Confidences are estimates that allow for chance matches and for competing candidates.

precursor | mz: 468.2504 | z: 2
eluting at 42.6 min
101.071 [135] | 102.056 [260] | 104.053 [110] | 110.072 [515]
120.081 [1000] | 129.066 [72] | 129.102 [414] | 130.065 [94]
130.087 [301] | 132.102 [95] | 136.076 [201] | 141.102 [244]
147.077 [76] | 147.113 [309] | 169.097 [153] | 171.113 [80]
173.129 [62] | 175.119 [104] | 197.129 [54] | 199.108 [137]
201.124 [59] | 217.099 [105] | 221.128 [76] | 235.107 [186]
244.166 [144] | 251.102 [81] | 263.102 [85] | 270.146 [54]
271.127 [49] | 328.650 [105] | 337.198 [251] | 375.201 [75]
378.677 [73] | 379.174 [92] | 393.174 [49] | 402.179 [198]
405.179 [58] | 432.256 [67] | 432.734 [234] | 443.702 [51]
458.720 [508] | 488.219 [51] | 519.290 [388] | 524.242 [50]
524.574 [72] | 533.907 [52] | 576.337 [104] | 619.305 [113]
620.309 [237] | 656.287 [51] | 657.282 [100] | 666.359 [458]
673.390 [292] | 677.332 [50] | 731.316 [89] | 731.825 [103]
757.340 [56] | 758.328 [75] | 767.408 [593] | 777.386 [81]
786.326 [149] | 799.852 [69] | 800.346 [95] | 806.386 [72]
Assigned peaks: y1 +R (175.119), y4 +ASV (432.256), y5 +S (519.290), y6 +F (666.359), y7 +T (767.408), y8++ +P (432.734), b2 +AP (169.097), b3 +T (270.146), y7-H2O++ (375.201), a2 (141.102), Imm-F (120.081)
Putative IDs:
- APTFSASVR, 99%
Formula: C41H66N12O13
Calculated mass: 934.4872 Da
Share of listed intensity explained: 32%
Backbone bonds with an ion: 6 of 8
From protein: Apoptotic chromatin condensation inducer in the nucleus (Acin1, Q9JIX8)
Location: 697-705
Protein's organism: Mus musculus
Precursor neutral mass: 934.486 Da

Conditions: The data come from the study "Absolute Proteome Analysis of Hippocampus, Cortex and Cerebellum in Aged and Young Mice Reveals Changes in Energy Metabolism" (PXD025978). Sample organism: Mus musculus. Enzymatic digestion was performed using trypsin. Fragmentation: HCD; instrument: Q Exactive HF.